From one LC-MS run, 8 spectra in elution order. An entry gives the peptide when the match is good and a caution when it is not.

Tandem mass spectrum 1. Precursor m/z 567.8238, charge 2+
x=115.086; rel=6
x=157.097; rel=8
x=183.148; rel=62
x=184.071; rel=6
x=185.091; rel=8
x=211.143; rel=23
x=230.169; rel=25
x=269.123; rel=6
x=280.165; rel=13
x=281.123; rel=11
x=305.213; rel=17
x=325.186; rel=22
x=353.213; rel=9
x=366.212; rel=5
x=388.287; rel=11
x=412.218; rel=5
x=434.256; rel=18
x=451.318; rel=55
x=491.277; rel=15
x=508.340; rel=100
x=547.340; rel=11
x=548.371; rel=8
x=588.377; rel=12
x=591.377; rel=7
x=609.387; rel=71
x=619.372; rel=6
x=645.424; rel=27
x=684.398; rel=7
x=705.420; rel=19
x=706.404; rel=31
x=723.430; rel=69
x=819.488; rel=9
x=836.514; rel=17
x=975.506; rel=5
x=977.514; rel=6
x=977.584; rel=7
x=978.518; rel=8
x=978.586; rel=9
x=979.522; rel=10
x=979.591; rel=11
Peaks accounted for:
157.097  internal-SP-CO
183.148  internal-PL-CO
184.071  b3-H2O
185.091  internal-SP
211.143  internal-PL
281.123  b4-H2O
305.213  cleaved tag
325.186  internal-PLN
353.213  y4-H2O++
412.218  b5
451.318  y1
508.340  y2
591.377  y3-H2O
609.387  y3
705.420  y4-H2O
706.404  y4-NH3
723.430  y4
819.488  y5-NH3
836.514  y5
Ranking:
* GGSPLNTGK[+304.2071] (prob. 0.99)
Monoisotopic mass: 1133.6365 Da
Error: -3.1 ppm
From protein: Collagen alpha-3(VI) chain (COL6A3, P12111)
Position in protein: 1510-1518

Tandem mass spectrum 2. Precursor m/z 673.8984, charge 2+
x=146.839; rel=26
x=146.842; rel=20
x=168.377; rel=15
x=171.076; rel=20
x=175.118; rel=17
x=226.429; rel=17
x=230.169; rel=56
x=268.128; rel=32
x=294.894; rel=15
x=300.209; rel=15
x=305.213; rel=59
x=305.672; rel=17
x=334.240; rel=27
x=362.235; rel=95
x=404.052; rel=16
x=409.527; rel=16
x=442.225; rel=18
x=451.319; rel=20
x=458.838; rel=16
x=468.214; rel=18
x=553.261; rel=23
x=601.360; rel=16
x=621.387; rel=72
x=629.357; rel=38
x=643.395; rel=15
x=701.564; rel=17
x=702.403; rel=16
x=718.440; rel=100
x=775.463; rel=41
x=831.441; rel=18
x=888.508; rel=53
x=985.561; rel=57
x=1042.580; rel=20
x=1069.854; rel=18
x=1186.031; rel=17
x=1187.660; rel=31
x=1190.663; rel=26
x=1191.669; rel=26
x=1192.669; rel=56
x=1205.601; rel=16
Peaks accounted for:
171.076  internal-P[+15.9949]G
268.128  internal-PP[+15.9949]G
305.213  cleaved tag
334.240  a1
362.235  b1
451.319  y1
601.360  a4
621.387  y3
629.357  b4
718.440  y4
775.463  y5
888.508  y6
985.561  y7
Ranking:
* [+304.2071]-GPP[+15.9949]GPP[+15.9949]GK[+304.2071] (prob. 0.75)

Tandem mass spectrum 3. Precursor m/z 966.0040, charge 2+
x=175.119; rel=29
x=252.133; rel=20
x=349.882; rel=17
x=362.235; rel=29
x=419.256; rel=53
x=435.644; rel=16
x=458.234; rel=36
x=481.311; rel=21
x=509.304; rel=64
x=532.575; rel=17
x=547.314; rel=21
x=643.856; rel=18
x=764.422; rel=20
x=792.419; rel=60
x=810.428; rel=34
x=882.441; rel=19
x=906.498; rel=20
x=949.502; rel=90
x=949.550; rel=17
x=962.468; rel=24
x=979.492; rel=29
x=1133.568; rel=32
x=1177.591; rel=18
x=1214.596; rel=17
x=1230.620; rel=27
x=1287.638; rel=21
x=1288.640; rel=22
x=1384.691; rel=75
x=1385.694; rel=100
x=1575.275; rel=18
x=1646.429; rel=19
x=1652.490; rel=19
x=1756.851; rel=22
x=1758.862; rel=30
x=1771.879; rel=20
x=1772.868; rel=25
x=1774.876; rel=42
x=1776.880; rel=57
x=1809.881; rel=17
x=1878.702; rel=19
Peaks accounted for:
175.119  y1
252.133  internal-PGP
419.256  b1
547.314  b2
882.441  y10
962.468  y11-NH3
979.492  y11
1133.568  y13
1230.620  y14
1287.638  y15
1288.640  y15 isotope
1384.691  y16
1385.694  y16 isotope
Ranking:
* [+304.2071]-NQPGPPGPPGPP[+15.9949]GSAGAR (prob. 0.20)
* [+304.2071]-NQPGPPGPP[+15.9949]GPPGSAGAR (prob. 0.15)
Positional isomers that this scan does not fully resolve.

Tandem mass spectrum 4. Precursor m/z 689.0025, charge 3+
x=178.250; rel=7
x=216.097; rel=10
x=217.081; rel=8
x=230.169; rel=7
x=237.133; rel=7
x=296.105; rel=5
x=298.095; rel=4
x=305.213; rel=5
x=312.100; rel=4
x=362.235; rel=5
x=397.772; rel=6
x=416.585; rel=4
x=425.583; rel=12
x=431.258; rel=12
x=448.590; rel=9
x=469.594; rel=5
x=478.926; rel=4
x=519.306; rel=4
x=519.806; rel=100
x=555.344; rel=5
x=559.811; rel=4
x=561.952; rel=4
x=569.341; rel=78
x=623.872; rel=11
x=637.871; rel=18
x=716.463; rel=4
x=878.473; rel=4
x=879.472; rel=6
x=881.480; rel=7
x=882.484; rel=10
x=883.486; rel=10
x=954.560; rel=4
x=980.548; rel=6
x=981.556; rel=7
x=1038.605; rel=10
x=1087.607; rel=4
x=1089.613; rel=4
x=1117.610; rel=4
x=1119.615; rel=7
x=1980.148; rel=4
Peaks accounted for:
216.097  y2-H2O
217.081  y2-NH3
237.133  internal-VH
298.095  internal-HC[+57.0215]
305.213  cleaved tag
362.235  b1
397.772  b2++
519.806  b4++
569.341  b5++
637.871  b6++
1038.605  b4
Ranking:
* [+304.2071]-GK[+304.2071]EDVHC[+57.0215]YSM[+15.9949]QS (prob. 0.75)

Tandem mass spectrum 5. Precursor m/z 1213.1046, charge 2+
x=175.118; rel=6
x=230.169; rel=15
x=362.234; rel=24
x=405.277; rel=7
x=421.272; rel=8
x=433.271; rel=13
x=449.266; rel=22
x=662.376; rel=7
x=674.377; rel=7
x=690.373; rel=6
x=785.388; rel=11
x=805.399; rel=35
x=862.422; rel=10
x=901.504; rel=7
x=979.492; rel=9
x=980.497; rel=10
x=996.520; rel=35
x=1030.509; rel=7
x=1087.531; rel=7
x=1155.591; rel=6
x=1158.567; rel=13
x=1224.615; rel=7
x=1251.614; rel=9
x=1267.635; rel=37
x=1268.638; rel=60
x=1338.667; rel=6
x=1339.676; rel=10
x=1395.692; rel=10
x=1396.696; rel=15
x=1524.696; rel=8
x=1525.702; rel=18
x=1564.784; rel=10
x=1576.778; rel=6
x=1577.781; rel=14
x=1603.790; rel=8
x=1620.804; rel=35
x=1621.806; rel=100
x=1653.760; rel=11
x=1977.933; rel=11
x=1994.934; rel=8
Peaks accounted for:
175.118  y1
362.234  b1
421.272  a2
449.266  b2
662.376  a5
690.373  b5
805.399  b6
862.422  b7
979.492  y10-NH3
980.497  y10-NH3 isotope
996.520  y10
1030.509  b9
1087.531  b10
1158.567  b11
1267.635  y13
1338.667  y14
1339.676  y14 isotope
1395.692  y15
1396.696  y15 isotope
1603.790  y18-NH3
1620.804  y18
1977.933  b20-NH3
Ranking:
* [+304.2071]-GSP[+15.9949]GADGPAGAP[+15.9949]GTP[+15.9949]GPQGIAGQR (prob. 0.35)

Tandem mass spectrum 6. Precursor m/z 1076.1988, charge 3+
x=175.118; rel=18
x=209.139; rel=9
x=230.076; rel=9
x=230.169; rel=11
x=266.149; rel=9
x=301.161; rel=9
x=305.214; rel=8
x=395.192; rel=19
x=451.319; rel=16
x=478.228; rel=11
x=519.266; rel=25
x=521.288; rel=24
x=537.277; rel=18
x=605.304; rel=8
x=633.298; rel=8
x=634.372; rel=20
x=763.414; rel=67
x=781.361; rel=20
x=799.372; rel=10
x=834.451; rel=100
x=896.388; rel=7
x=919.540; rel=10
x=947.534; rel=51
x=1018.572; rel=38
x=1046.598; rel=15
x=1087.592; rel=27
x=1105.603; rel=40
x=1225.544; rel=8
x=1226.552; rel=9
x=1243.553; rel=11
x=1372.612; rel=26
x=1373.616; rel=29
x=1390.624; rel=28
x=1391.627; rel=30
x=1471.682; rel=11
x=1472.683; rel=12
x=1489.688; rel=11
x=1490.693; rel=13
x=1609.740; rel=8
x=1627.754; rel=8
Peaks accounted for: -
Ranking: no confident match

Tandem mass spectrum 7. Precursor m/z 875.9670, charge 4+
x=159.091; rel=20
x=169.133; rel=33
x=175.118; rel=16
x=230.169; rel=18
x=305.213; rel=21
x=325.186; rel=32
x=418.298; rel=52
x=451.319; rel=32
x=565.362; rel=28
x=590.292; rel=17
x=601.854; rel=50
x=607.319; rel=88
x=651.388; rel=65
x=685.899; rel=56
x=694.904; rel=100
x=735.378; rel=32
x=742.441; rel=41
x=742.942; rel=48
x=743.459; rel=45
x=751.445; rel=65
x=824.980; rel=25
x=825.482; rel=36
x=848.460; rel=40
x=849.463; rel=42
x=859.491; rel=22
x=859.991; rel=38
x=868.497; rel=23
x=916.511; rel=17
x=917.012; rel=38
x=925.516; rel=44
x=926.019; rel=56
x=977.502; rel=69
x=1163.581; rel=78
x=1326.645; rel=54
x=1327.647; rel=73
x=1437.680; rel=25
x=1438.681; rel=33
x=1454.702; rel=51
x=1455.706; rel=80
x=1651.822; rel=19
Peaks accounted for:
159.091  imm. W
175.118  y1
305.213  cleaved tag
325.186  internal-PVQ
590.292  y5-NH3
601.854  b6++
607.319  y5
651.388  b7++
685.899  b8-H2O++
694.904  b8++
735.378  y6
742.441  b9-H2O++
742.942  b9-H2O++ isotope
751.445  b9++
824.980  b10++
825.482  b10++ isotope
848.460  y7
849.463  y7 isotope
859.491  b11-H2O++
859.991  b11-H2O++ isotope
868.497  b11++
916.511  b12-H2O++
917.012  b12-NH3++
925.516  b12++
926.019  b12++ isotope
977.502  y8
1163.581  y9
1326.645  y10
1327.647  y10 isotope
1437.680  y11-NH3
1438.681  y11-NH3 isotope
1454.702  y11
1455.706  y11 isotope
Ranking:
* [+304.2071]-K[+304.2071]ASYSGVSLFSNPVQYWEIQPSTFR picked at isotope +1 (prob. 0.99)
Monoisotopic mass: 3498.8433 Da
From protein: Decorin (DCN, P07585)
Position in protein: 321-345

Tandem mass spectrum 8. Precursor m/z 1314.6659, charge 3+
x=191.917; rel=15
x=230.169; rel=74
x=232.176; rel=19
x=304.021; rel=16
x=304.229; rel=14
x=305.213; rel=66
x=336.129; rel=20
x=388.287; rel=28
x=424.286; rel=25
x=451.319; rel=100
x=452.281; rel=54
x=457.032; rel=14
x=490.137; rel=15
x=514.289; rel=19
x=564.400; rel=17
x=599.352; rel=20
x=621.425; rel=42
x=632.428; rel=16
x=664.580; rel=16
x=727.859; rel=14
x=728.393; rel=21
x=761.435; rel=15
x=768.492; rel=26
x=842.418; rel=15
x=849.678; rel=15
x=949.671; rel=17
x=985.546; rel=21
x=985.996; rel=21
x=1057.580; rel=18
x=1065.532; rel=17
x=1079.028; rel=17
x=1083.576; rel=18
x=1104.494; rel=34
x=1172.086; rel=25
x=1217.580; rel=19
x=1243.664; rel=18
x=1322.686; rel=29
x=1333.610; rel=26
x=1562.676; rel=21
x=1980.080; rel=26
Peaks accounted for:
305.213  cleaved tag
424.286  a1
451.319  y1
452.281  b1
564.400  y2
599.352  b2
621.425  y3
728.393  b3
768.492  y4
985.546  y6
1079.028  b12++
1104.494  b6
1217.580  b7
Ranking:
* [+304.2071]-FFETC[+57.0215]DLDNDK[+304.2071]YIALDEWAGC[+57.0215]FGIK[+304.2071] picked at isotope +2 (prob. 0.90)
Monoisotopic mass: 3938.9681 Da
From protein: SPARC (SPARC, P09486)
Position in protein: 269-293

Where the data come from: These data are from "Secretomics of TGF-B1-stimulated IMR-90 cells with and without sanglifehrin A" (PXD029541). organism=Homo sapiens. Conditions of this sample: strain: IMR-90; material: lung fibroblast culture supernatant (secretome); method: TMT multiplexed, Orbitrap Fusion Lumos; extract: tryptic peptides. The proteins had been digested by trypsin.